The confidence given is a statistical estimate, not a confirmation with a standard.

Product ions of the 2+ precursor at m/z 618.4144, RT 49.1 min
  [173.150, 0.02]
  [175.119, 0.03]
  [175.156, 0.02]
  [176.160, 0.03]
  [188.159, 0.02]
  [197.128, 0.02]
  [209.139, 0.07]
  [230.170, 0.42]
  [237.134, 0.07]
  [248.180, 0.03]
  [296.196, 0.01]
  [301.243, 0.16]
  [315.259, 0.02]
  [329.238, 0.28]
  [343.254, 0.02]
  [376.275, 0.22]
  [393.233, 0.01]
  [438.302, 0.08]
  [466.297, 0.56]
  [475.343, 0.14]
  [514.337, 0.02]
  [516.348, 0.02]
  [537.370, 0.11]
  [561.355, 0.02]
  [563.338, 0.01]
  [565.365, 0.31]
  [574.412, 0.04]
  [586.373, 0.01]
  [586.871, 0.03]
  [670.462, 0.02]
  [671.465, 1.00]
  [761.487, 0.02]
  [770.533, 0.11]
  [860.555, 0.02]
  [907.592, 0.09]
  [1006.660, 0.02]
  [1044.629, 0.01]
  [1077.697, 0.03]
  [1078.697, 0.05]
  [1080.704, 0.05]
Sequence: (tmt)-VHVPVVK(tmt)
Assignment confidence: very high
Not ruled out: nothing close
Chemical formula: C53[13C]8H104N12[15N]2O12 | Mass error: -2.0 ppm | Matched intensity: 89% | Bond coverage: 6 of 6 | Protein match: MIP13653p (Dmel\CG14752, A1Z7G2) | Position in protein: 50-56 | Taxon: Drosophila melanogaster | Measured neutral mass: 1234.814 Da
Fragment annotation:
376.28: y1
475.34: y2
574.41: y3
671.47: y4
770.53: y5
907.59: y6
329.24: b1
466.30: b2
565.37: b3
761.49: b5
860.56: b6
301.24: a1
438.30: a2
537.37: a3
197.13: internal-VP
209.14: internal-HV-CO
237.13: internal-HV
296.20: internal-VPV
230.17: tag ion

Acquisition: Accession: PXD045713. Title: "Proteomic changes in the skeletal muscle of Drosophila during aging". The analysed material came from Drosophila melanogaster. Sample details: run type: fraction series; strain: w1118; material: thorax (skeletal muscle), male; mixed conditions: age 1 week and 8 weeks; fraction: 6. Digest: trypsin. Mass spectrometer Orbitrap Fusion, fragmentation HCD.